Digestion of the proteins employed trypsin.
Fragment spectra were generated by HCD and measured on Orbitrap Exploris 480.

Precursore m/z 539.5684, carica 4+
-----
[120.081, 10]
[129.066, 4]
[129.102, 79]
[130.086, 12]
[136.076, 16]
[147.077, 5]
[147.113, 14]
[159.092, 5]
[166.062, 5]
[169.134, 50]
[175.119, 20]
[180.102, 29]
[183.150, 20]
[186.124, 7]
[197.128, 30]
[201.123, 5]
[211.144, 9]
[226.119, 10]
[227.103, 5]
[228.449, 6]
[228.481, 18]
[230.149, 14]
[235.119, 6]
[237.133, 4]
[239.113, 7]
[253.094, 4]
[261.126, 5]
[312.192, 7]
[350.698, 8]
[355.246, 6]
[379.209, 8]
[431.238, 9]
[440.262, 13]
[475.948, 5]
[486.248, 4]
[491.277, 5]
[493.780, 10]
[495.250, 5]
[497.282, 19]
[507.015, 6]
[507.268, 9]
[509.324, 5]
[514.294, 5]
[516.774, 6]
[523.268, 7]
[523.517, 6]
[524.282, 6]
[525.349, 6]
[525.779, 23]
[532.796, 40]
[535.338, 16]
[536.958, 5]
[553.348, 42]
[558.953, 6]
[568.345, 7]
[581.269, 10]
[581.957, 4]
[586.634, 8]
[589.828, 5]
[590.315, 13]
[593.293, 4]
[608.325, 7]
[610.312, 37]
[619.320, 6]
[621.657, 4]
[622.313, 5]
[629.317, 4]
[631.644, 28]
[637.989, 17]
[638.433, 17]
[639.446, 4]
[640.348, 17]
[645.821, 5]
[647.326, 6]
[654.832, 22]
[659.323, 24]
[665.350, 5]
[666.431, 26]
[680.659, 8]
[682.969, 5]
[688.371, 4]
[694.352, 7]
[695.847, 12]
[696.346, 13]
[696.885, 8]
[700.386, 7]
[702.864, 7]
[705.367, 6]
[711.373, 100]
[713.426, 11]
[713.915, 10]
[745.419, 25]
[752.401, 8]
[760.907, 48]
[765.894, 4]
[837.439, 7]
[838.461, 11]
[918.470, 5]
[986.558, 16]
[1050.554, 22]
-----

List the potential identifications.
VRVPTIPITKPHTM[+15.9949]KPAPR (99%)

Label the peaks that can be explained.
553.35 -> b5 | 666.43 -> b6 | 745.42 -> y13^2 | 525.78 -> y9^2 | 1050.55 -> y9 | 175.12 -> y1 | 497.28 -> y13^3 | 638.43 -> a6 | 640.35 -> y11^2 | 986.56 -> y9-CH4SO | 535.34 -> b5-H2O | 440.26 -> y4 | 120.08 -> b2-NH3^2 | 493.78 -> y9-CH4SO^2 | 516.77 -> y9-H2O^2 | 525.35 -> a5 | 355.25 -> b3 | 589.83 -> y10^2

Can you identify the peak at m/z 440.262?
The peak at m/z 440.262 is the ion y4, which here means the last 4 residues (PAPR), charge 1+.

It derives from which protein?
Lysine-specific demethylase 2A (KDM2A, Q9Y2K7), residues 530 to 548.

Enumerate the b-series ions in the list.
b3, b5 and b6.

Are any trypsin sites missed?
1, C-terminal to R2.